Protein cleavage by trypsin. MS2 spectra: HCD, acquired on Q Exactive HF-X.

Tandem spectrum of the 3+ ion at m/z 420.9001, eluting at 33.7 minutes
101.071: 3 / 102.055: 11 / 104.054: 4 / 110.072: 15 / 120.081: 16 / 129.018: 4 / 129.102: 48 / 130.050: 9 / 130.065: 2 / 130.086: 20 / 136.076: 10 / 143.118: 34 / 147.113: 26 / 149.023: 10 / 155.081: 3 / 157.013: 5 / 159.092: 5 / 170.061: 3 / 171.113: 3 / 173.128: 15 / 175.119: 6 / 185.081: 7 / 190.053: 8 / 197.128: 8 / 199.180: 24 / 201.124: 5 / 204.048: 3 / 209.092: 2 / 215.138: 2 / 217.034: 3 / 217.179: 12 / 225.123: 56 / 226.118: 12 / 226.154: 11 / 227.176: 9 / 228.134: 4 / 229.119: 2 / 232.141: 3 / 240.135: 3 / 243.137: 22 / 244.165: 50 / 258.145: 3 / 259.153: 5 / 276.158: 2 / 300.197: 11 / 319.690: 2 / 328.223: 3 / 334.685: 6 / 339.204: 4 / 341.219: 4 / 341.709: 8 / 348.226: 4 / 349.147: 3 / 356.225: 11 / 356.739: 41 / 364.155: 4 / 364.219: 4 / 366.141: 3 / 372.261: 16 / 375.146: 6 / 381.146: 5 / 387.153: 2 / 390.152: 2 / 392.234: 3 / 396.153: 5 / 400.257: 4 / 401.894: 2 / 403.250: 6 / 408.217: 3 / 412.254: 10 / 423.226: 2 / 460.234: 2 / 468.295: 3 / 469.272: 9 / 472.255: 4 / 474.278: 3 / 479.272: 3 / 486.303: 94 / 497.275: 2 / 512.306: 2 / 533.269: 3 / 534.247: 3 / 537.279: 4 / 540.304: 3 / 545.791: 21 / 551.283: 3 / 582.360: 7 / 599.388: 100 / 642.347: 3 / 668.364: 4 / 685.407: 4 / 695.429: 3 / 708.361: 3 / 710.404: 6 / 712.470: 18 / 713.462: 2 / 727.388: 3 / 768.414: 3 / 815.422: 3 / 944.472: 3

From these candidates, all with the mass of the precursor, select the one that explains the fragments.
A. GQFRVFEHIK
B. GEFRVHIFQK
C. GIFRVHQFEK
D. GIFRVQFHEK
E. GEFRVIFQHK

Result: C, GIFRVHQFEK.

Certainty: near certain, 99%
Fragment ions:
| m/z | ion |
|---|---|
| 101.071 | immonium Q |
| 102.055 | immonium E |
| 110.072 | immonium H |
| 120.081 | immonium F |
| 129.102 | y1-H2O |
| 130.086 | y1-NH3 |
| 143.118 | a2 |
| 147.113 | y1 |
| 171.113 | b2 |
| 258.145 | y2-H2O |
| 276.158 | y2 |
| 401.894 | y9+++ |
| 423.226 | y3 |
| 472.255 | y7++ |
| 474.278 | b4 |
| 533.269 | y4-H2O |
| 534.247 | y4-NH3 |
| 537.279 | y8-NH3++ |
| 545.791 | y8++ |
| 551.283 | y4 |
| 710.404 | b6 |